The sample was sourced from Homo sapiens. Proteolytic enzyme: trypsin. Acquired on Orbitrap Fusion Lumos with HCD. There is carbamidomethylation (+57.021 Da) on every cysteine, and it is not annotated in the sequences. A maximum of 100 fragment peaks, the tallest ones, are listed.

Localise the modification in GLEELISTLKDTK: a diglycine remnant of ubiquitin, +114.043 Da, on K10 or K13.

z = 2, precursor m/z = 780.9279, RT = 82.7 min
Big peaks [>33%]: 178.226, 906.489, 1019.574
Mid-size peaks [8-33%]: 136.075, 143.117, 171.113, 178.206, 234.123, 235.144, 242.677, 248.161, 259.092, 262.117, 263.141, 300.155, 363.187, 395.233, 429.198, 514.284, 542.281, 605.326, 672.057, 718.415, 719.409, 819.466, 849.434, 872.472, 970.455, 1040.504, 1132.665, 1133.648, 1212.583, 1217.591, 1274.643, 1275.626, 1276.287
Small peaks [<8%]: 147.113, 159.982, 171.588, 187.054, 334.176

It sits on K10: GLEELISTLK[+114.0429]DTK. K10 fits y1+ at 147.113, y2+ at 248.161 and y3+ at 363.187; the alternative, K13, fails to.

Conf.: 99%
Ion assignments: {"147.113": "y1+ +K", "248.161": "y2+ +T", "363.187": "y3+ +D", "605.326": "y4+ +K[+114.0429]", "718.415": "y5+ +L", "906.489": "y7+ +ST", "1019.574": "y8+ +I", "1132.665": "y9+ +L", "171.113": "b2+ +GL", "300.155": "b3+ +E", "429.198": "b4+ +E", "542.281": "b5+ +L", "143.117": "a2+", "514.284": "a5+", "259.092": "internal-EE"}